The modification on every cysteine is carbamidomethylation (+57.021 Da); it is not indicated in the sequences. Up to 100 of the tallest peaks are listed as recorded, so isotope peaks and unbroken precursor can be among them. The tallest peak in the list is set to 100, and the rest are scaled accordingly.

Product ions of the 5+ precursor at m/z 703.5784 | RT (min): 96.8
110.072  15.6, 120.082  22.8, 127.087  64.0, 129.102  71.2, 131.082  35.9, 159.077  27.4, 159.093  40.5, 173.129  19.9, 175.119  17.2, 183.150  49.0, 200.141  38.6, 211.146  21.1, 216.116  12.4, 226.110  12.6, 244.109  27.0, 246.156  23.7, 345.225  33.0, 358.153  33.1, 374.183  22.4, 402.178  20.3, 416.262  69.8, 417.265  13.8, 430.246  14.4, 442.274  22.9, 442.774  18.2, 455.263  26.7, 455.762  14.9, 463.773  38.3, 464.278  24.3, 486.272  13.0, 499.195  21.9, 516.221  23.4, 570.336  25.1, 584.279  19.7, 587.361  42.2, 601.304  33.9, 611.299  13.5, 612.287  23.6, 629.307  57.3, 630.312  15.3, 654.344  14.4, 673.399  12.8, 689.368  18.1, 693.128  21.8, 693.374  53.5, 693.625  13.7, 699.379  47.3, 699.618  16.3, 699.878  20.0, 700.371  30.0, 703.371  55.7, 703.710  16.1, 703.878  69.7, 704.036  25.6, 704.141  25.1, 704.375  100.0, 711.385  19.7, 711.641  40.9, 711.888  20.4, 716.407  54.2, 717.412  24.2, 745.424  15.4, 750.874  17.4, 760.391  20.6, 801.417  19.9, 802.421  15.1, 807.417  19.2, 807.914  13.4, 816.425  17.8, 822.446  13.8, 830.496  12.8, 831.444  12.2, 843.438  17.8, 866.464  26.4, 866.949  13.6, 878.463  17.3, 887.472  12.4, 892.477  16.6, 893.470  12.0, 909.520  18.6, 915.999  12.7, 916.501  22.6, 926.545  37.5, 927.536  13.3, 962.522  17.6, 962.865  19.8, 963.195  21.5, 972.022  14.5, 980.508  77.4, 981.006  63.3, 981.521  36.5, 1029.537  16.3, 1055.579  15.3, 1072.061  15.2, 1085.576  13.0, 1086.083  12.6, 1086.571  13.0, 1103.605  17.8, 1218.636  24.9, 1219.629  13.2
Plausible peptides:
1. SAGWNIPIGGLVAHNMIDWKGAAVEPLEK(carb)AVAR	0.40
2. another sequence or form	0.60
Measured neutral mass: 3512.856 Da
Ions assigned:
110.072  imm. H
131.082  a2
159.077  b2
159.093  imm. W
175.119  y1
246.156  y2
345.225  y3
358.153  GWN internal
374.183  a4
402.178  b4
416.262  y4
417.265  y4 isotope
455.263  y8-NH3^2+
455.762  y8-NH3^2+ isotope
463.773  y8^2+
464.278  y8^2+ isotope
499.195  b5-NH3
516.221  b5
570.336  y5-NH3
587.361  y5
611.299  b6-H2O
629.307  b6
630.312  b6 isotope
699.379  y6-NH3
716.407  y6
717.412  y6 isotope
866.464  b17^2+
892.477  y25^3+
909.520  y8-NH3
926.545  y8
962.522  y27^3+
962.865  y27^3+ isotope
963.195  y27^3+ 2nd isotope
1055.579  y9
1072.061  b20-H2O^2+

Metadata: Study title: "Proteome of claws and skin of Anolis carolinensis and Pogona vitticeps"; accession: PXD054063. The study covers Anolis carolinensis and Pogona vitticeps. The proteins were cleaved with trypsin. Spectra from Orbitrap Exploris 480, fragmentation method HCD.